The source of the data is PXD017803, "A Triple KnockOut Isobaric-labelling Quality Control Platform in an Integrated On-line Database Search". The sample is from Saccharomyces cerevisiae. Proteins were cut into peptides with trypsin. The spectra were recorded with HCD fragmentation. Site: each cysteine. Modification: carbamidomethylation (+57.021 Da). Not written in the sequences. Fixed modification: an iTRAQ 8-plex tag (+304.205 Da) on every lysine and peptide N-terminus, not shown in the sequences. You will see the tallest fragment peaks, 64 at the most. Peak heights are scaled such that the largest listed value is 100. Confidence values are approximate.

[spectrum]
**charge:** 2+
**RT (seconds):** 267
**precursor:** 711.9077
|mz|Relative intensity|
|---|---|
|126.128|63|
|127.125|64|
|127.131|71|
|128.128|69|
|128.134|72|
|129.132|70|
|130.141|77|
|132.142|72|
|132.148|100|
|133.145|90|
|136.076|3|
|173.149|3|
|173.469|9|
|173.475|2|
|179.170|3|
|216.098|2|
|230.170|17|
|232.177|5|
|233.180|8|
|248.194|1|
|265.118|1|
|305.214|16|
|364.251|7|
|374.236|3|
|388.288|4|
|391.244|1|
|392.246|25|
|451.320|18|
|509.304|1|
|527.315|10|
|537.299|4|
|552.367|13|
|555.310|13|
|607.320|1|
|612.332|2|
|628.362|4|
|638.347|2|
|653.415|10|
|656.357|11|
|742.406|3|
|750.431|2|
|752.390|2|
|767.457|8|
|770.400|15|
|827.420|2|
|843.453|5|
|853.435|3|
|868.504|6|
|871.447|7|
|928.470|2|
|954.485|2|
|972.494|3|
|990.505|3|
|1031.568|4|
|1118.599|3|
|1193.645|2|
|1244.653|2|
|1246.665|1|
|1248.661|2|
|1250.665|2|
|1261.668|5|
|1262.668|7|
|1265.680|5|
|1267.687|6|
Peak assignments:
* 136.076 = imm Y
* 305.214 = intact tag
* 364.251 = a1
* 392.246 = b1
* 451.320 = y1
* 527.315 = a2
* 537.299 = b2-H2O
* 552.367 = y2
* 555.310 = b2
* 628.362 = a3
* 638.347 = b3-H2O
* 653.415 = y3
* 656.357 = b3
* 742.406 = a4
* 750.431 = y4-NH3
* 752.390 = b4-H2O
* 767.457 = y4
* 770.400 = b4
* 843.453 = a5
* 853.435 = b5-H2O
* 868.504 = y5
* 871.447 = b5
* 954.485 = b6-H2O
* 972.494 = b6
* 1031.568 = y6
Possible sequences: {"SYTNTTK": "99%"}
Molecular formula: C48[13C]14H103N15[15N]2O20; Mass error: +2.3 ppm; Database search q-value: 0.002; Precursor neutral mass: 1421.801 Da